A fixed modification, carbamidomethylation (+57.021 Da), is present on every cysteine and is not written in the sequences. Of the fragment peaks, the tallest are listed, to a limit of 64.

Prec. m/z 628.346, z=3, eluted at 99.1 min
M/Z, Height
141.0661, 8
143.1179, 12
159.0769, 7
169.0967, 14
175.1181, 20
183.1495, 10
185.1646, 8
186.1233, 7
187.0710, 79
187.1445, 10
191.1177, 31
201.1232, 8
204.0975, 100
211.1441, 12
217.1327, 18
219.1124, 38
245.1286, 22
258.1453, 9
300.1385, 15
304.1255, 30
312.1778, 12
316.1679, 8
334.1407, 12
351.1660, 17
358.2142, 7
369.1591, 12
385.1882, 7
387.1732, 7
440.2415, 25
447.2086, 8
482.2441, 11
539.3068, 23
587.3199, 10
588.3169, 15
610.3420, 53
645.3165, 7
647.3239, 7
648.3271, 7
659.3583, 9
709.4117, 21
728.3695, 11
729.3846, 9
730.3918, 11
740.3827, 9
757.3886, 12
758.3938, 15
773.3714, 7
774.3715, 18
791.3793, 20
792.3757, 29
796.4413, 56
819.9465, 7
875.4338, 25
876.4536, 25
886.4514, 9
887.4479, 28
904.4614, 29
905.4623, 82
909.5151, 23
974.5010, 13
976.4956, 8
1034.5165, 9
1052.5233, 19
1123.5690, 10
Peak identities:
175.1181 → y1 +R
312.1778 → y2 +H
440.2415 → y3 +Q
539.3068 → y4 +V
610.3420 → y5 +A
709.4117 → y6 +V
796.4413 → y7 +S
819.9465 → y15²⁺
245.1286 → b2 +FP
358.2142 → b3 +L
659.3583 → b6 +MGL
875.4338 → b8 +TD
974.5010 → b9 +V
217.1327 → a2
258.1453 → internal SVA
Match: FPLMGLTDVLSVAVQHR [near certain]
Formula: C85H139N23O23S; Calculated mass: 1882.0135 Da; Bond coverage: 12 of 16

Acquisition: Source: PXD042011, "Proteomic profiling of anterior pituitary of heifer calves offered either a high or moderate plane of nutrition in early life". The sample derives from Bos taurus. Conditions of this sample: material: anterior pituitary; treatment: high plane of nutrition; time: 21 weeks of age. Peptides were generated by digestion with trypsin. These are HCD spectra acquired on Q Exactive HF.